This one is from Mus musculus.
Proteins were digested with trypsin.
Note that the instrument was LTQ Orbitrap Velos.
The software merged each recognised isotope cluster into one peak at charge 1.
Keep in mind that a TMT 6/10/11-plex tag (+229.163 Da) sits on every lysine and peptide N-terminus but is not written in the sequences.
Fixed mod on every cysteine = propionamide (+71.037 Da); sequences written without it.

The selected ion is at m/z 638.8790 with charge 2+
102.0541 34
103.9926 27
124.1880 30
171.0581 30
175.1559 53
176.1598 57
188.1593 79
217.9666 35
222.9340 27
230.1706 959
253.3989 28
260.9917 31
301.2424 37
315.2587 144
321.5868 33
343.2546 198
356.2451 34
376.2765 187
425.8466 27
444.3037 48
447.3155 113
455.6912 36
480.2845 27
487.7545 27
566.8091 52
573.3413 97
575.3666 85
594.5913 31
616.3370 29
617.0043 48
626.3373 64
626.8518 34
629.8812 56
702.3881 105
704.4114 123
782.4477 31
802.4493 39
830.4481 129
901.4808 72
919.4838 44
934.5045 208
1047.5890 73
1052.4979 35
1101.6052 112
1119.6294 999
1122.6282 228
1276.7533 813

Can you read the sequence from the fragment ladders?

Neutral mass 1275.743 Da (precursor m/z 638.8790, 2+).

y series from the C-terminal end, starting value H2O + H+ (19.018):
y1 376.2765: +357.2587 = K(+229.16)
y2 447.3155: +71.0390 = A
y3 575.3666: +128.0511 = Q
y4 704.4114: +129.0448 = E
y6 934.5045: +230.0931 = a gap, perhaps E + T, or M + V
MH+ minus the last y ion: 342.25 = L/I with the terminal +229.16

From a start of one proton (1.007), the b ions read from the N-terminal end:
b1 343.2546: +342.2473 = L/I with the terminal +229.16
b2 444.3037: +101.0491 = T
b3 573.3413: +129.0376 = E
b4 702.3881: +129.0468 = E
b5 830.4481: +128.0600 = Q
b6 901.4808: +71.0327 = A
Delta mass, final b ion to full peptide (MH+ minus water): 357.26 = K(+229.16)

Assigned peptide LTEEQAK, theoretical mass 1275.744 Da. Telling L from I takes more than these masses.

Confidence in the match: near certain
Marked peaks: 376.2765 = y1 +K; 447.3155 = y2 +A; 575.3666 = y3 +Q; 704.4114 = y4 +E; 934.5045 = y6 +TE; 343.2546 = b1 +L; 444.3037 = b2 +T; 573.3413 = b3 +E; 702.3881 = b4 +E; 830.4481 = b5 +Q; 901.4808 = b6 +A; 315.2587 = a1; 802.4493 = a5; 629.8812 = prec-H2O++; 1276.7533 = prec; 102.0541 = imm. E; 230.1706 = whole tag